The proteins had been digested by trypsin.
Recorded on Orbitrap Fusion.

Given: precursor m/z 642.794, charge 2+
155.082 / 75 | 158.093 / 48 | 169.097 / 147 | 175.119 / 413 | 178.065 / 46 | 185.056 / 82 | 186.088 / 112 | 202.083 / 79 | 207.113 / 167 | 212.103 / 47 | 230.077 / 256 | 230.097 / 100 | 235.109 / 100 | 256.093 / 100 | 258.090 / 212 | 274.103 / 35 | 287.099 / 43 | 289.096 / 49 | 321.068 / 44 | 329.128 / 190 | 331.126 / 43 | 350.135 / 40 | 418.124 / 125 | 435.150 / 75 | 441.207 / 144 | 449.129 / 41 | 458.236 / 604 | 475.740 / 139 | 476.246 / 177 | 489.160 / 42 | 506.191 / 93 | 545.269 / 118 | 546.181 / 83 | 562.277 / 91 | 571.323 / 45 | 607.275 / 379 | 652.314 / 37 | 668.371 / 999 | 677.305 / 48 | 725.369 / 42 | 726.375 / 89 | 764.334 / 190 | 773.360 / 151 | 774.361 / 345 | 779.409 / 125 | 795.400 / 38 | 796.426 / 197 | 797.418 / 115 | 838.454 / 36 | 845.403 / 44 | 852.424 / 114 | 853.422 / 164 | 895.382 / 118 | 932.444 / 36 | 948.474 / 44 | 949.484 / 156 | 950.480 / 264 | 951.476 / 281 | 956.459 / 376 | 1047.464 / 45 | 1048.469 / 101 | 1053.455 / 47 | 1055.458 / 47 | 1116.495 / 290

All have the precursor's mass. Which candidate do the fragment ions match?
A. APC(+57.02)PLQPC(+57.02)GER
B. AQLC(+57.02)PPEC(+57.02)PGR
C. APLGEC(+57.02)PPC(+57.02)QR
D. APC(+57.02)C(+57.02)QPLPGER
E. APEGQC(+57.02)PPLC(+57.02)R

D
Matched b and y ions per candidate: 6 for A, 3 for B, 4 for C, 11 for D and 4 for E.

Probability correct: 0.99
Peak annotations: 155.082 (int(PG)) | 158.093 (y1-NH3) | 169.097 (b2) | 175.119 (y1) | 230.097 (int(PC(+57.02)-CO)) | 258.090 (int(PC(+57.02))) | 289.096 (int(C(+57.02)Q)) | 321.068 (int(C(+57.02)C(+57.02))) | 329.128 (b3) | 418.124 (int(PC(+57.02)C(+57.02))) | 441.207 (y4-NH3) | 449.129 (int(C(+57.02)C(+57.02)Q)) | 458.236 (y4) | 489.160 (b4) | 546.181 (int(PC(+57.02)C(+57.02)Q)) | 571.323 (y5) | 607.275 (y10++) | 668.371 (y6) | 779.409 (y7-NH3) | 796.426 (y7) | 956.459 (y8) | 1116.495 (y9)
Likely interfering peptide: NDGTMSDC(+57.02)LNR/2 at m/z 641.76, with 230.077 (b2) | 287.099 (b3) | 562.277 (y4) | 677.305 (y5) | 764.334 (y6) | 895.382 (y7)